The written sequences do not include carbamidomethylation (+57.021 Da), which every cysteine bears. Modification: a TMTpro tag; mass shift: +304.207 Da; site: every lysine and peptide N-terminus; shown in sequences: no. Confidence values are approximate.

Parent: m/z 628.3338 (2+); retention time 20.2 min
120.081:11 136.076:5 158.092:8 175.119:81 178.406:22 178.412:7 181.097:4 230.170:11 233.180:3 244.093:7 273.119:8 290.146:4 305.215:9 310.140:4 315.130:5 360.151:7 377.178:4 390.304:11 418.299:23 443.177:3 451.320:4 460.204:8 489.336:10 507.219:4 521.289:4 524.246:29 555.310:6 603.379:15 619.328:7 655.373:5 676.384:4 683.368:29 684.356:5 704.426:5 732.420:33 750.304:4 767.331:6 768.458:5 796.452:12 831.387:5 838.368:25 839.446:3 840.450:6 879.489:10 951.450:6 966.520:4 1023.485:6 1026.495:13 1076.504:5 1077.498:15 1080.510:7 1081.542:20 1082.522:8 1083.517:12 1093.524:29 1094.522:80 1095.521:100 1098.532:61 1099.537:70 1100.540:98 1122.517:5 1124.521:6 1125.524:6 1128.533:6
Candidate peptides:
#1 IANEFSDR (prob. 99%)
Modified residues: only the fixed ones
Molecular formula: C48[13C]7H87N13[15N]2O18
Error: +0.1 ppm
Bonds covered: 7 of 7
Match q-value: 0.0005
Source protein: Heat shock protein 105 kDa (HSPH1, Q92598)
Protein's organism: Homo sapiens
Observed mass: 1254.653 Da
Peak identities: 120.08: imm. F; 158.09: y1-17; 175.12: y1; 273.12: y2-17; 290.15: y2; 305.22: tag ion; 315.13: int ANE; 360.15: y3-17; 377.18: y3; 390.30: a1; 418.30: b1; 489.34: b2; 507.22: y4-17; 524.25: y4; 603.38: b3; 619.33: p-18(2+); 704.43: a4; 732.42: b4; 750.30: y6-17; 767.33: y6; 838.37: y7; 879.49: b5; 966.52: b6; 1081.54: b7

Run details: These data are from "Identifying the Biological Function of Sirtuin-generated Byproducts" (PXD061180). Sample species: Homo sapiens. Sample details: strain: HCT116; material: cell lysate; extract: soluble fraction after 48-58 °C heat gradient; multiplexed treatments: water control, O-acetyl-ADP-ribose, ADP-ribose, nicotinamide, NAD, AMP (1 mM each). The proteins underwent trypsin digestion. Acquisition: HCD on Orbitrap Fusion Lumos.